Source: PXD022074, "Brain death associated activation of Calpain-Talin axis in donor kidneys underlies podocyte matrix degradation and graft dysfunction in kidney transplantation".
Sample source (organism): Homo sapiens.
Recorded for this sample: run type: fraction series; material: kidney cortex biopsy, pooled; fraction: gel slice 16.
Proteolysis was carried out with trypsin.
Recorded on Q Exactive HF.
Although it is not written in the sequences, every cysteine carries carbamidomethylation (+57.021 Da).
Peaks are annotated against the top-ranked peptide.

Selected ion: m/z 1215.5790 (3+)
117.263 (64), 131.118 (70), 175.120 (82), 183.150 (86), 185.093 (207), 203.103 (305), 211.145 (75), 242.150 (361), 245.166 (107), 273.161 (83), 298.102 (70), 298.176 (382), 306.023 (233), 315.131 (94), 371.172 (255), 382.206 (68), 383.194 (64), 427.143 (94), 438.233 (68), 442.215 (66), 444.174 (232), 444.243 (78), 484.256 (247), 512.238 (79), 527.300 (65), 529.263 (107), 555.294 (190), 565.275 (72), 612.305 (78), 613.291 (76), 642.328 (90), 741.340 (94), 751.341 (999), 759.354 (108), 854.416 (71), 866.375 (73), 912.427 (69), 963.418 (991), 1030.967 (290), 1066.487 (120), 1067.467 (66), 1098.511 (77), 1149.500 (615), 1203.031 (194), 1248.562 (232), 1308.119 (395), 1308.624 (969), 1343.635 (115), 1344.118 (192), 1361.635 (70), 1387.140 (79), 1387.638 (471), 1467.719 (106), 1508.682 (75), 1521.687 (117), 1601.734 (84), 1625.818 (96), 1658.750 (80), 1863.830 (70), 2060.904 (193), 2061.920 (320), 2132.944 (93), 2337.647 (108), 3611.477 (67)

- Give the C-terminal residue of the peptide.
  Arginine, symbol R.

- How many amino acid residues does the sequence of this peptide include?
  It contains 33 residues.

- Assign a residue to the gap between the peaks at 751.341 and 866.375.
  The gap is 115.034, which matches aspartate (D), residue mass 115.027.

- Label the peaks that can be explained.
  y1 (175.120); y5 (565.275); y7 (751.341); y8 (866.375); y9 (963.418); y10 (1149.500); y11 (1248.562); y12 (1361.635); y13 (1521.687); y14 (1658.750); y18 (2060.904); y18^2 (1030.967); y19^2 (1066.487); y21^2 (1203.031); y23^2 (1308.119); y24^2 (1343.635); y25^2 (1387.140); b2 (203.103); b4 (444.243); b7 (759.354); b2-H2O (185.093); b3-H2O (298.176); b6-H2O (612.305); b6-NH3 (613.291); b7-H2O (741.340); b8-H2O (854.416); b27-NH3^2 (1467.719); int(PI-CO) (183.150); int(PI) (211.145); int(IQ) (242.150); int(QGE) (315.131); int(PIC) (371.172); int(APIC) (442.215); int(QGEE) (444.174); int(PICI) (484.256); int(PICIA) (555.294); y23^2 M+1 (1308.624); y18 M+1 (2061.920)

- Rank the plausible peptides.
  TTIQGEEISAPICIAPTGFHCLVWPDGEMSTAR, 99%

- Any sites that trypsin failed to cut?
  Zero.